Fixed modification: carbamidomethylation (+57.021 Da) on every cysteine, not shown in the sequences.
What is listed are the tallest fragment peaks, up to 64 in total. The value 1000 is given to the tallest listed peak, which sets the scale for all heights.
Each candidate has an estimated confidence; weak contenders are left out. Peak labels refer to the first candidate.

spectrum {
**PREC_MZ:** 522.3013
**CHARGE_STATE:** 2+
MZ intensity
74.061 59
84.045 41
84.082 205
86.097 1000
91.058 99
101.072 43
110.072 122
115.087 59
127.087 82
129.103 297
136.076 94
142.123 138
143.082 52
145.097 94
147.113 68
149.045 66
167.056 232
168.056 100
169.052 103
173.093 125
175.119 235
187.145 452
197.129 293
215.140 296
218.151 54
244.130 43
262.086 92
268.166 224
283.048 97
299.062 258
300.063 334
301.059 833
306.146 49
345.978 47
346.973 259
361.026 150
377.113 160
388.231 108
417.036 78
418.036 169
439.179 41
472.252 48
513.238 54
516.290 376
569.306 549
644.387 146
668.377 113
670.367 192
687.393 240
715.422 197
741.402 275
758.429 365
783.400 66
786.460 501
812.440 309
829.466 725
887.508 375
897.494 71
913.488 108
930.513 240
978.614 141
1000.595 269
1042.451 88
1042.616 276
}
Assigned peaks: y_1 175.12, y_3 388.23, y_4 516.29, y_5 687.39, y_6 758.43, y_7 829.47, y_8 930.51, b_2 215.14, y_5-NH3 670.37, y_6-NH3 741.40, y_7-NH3 812.44, y_8-NH3 913.49, b_2-H2O 197.13, b_3-H2O 268.17, a_2 187.15, internal AA-CO 115.09, internal AA 143.08, internal TA-CO 145.10, internal TA 173.09, internal TAA 244.13, immonium T 74.06, immonium Q-NH3 84.05, immonium L/I 86.10, immonium Q 101.07
Sequences that fit:
1. ITAAK(carb)QNVR | high
Modified residues: carbamylation on K5
Precursor mass error: -0.3 ppm
Cleavages seen: 7 of 8
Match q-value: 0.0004

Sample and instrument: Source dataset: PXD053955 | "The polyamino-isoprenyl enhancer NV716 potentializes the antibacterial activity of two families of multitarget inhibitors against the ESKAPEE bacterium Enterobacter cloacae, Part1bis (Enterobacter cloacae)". The material is from Enterobacter cloacae. Experimental condition: strain: ATCC 23355; material: cell lysate; extract: streptavidin enrichment of click-labelled proteins. Proteins were proteolysed with trypsin. The peptides were measured on Q Exactive Plus. Fragment m/z values are singly charged equivalents where a charge could be assigned, and as recorded otherwise.